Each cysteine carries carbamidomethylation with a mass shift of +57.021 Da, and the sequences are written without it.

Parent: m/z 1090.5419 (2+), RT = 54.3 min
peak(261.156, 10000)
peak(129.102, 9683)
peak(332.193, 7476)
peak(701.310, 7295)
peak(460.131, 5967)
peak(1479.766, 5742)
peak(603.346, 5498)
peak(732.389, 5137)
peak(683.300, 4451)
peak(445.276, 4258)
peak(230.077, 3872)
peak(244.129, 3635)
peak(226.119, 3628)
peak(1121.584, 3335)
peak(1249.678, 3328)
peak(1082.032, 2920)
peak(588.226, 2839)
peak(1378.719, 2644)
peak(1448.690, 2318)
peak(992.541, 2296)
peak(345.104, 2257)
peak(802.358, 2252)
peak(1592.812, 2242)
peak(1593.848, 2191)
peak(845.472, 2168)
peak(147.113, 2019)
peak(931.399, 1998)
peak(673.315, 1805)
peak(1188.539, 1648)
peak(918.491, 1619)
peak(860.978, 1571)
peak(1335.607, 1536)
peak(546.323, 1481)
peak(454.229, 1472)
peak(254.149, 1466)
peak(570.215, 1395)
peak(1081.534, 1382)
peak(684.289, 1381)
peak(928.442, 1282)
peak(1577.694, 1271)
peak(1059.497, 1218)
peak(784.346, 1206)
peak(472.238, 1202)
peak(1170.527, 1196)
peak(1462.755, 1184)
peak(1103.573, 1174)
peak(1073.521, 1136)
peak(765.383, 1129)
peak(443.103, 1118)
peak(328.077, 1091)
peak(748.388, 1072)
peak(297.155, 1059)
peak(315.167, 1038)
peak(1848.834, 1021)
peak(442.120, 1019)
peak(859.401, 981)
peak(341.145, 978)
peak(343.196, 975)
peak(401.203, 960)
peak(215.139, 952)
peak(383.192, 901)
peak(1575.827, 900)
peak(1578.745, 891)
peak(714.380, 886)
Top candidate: NDDDKLTEKEFIEGTLANK (confident, 99%)
Molecular formula: C93H150N24O36
Calculated monoisotopic mass: 2179.0645 Da
Error: +2.2 ppm
Organism: Homo sapiens
Order not shown by the fragments: N1-D2
Fragment matches: [(147.113, "y(1)"), (261.156, "y(2)"), (332.193, "y(3)"), (445.276, "y(4)"), (546.323, "y(5)"), (603.346, "y(6)"), (732.389, "y(7)"), (845.472, "y(8)"), (992.541, "y(9)"), (1121.584, "y(10)"), (1249.678, "y(11)"), (1378.719, "y(12)"), (1479.766, "y(13)"), (860.978, "y(15)²⁺"), (918.491, "y(16)²⁺"), (230.077, "b(2)"), (345.104, "b(3)"), (460.131, "b(4)"), (588.226, "b(5)"), (701.310, "b(6)"), (802.358, "b(7)"), (931.399, "b(8)"), (1059.497, "b(9)"), (1188.539, "b(10)"), (1335.607, "b(11)"), (1448.690, "b(12)"), (129.102, "y(1)-H2O"), (244.129, "y(2)-NH3"), (315.167, "y(3)-NH3"), (714.380, "y(7)-H2O"), (1103.573, "y(10)-H2O"), (1575.827, "y(14)-NH3"), (328.077, "b(3)-NH3"), (442.120, "b(4)-H2O"), (443.103, "b(4)-NH3"), (570.215, "b(5)-H2O"), (683.300, "b(6)-H2O"), (684.289, "b(6)-NH3"), (784.346, "b(7)-H2O"), (1170.527, "b(10)-H2O"), (859.401, "b(15)-H2O²⁺"), (673.315, "a(6)"), (1081.534, "parent-H2O²⁺"), (1082.032, "parent-NH3²⁺"), (215.139, "int LT"), (343.196, "int GTLA"), (401.203, "int IEGT"), (472.238, "int DDKL")]

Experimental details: Material from Homo sapiens was analysed. Recorded for this sample: clinical group: histologically normal; time: adult; material: retina; extract: basic reversed-phase peptide fractionation; method: basic reversed-phase fractionation, LTQ Orbitrap Elite; fraction: 24. Peptides were generated by digestion with trypsin. Precursors were fragmented using HCD.